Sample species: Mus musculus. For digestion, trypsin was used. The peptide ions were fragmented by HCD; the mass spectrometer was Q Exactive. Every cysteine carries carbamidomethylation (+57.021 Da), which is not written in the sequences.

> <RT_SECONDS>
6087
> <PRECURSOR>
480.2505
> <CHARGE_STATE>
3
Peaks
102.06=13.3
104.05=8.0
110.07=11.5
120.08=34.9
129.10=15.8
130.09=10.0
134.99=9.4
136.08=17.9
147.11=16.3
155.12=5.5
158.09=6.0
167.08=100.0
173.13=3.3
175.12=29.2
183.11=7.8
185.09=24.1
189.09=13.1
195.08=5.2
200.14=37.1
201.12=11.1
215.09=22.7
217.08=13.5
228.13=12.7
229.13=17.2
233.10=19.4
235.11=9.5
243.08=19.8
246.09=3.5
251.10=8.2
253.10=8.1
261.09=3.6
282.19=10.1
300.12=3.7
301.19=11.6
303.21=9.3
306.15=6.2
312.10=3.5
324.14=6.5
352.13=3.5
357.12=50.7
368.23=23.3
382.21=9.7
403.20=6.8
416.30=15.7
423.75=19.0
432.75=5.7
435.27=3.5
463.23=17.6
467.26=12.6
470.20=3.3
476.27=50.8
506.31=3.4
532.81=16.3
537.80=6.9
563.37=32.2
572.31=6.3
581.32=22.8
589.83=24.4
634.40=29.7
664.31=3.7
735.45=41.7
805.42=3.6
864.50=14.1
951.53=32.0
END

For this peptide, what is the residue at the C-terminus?
K, that is, lysine.

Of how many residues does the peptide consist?
12 residues in total.

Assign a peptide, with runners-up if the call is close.
EMNLSETAFIRK [0.99]

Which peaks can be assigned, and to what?
102.06 is a1+, 104.05 is imm. M, 120.08 is imm. F, 129.10 is y1-H2O+, 130.09 is y1-NH3+, 147.11 is y1+, 173.13 is internal LS-CO, 183.11 is internal LS-H2O, 189.09 is internal SE-CO, 200.14 is y3-NH3++, 201.12 is internal LS, 217.08 is internal SE, 228.13 is internal NL, 233.10 is a2+, 243.08 is b2-H2O+, 246.09 is internal MN, 261.09 is b2+, 282.19 is y4++, 303.21 is y2+, 357.12 is b3-H2O+, 368.23 is y6++, 416.30 is y3+, 423.75 is y7-H2O++, 432.75 is y7++, 467.26 is y8-H2O++, 470.20 is b4-H2O+, 476.27 is y8++, 532.81 is y9++, 563.37 is y4+, 581.32 is y10-NH3++, 589.83 is y10++, 634.40 is y5+, 735.45 is y6+, 864.50 is y7+, 951.53 is y8+

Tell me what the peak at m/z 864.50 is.
m/z 864.50 is due to y7+, that is, the last 7 residues (ETAFIRK), charge 1+.

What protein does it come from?
Phenazine biosynthesis-like domain-containing protein 1 (Pbld1, Q9DCG6), residues 41 to 52.